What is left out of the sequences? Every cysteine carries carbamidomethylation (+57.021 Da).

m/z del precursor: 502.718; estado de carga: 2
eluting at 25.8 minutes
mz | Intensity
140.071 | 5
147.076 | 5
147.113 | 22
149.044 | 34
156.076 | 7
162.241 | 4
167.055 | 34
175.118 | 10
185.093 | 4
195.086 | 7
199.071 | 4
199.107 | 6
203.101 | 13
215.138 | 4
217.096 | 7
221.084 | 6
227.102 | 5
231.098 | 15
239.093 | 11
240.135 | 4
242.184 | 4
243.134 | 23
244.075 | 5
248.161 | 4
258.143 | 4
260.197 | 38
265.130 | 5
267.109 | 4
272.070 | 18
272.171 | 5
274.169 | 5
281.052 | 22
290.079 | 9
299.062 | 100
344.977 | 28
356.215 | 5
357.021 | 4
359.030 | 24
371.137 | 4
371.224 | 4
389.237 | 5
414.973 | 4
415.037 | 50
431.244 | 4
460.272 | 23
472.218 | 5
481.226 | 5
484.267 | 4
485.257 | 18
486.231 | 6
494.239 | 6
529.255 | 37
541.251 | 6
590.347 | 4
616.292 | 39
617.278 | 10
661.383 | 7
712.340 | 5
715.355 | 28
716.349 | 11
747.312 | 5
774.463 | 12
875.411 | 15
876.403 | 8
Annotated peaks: 175.118 is y1+, 272.171 is y2+, 529.255 is y4+, 265.130 is y4++, 616.292 is y5+, 715.355 is y6+, 290.079 is b2+, 272.070 is b2-H2O+, 371.137 is b3-H2O+
Candidate peptides:
1. ECVSPCPR: 95%
Modifications: only the fixed ones; Chemical formula: C39H65N13O14S2; Monoisotopic mass: 1003.4215 Da; Share of listed intensity explained: 19%; Bond coverage: 5 of 7; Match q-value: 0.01; Source protein: von Willebrand factor (Vwf, Q8CIZ8); Location: 303-310; Measured neutral mass: 1003.421 Da; Order not fixed by the main ion series: E1-C2, P5-C6

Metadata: Sample: Mus musculus. Experimental condition: genotype: wild type; material: platelet releasate; treatment: thrombin 0.5 U/ml; time: 5 min; sex: male. The peptides result from digestion with trypsin. These are HCD spectra acquired on Q Exactive HF.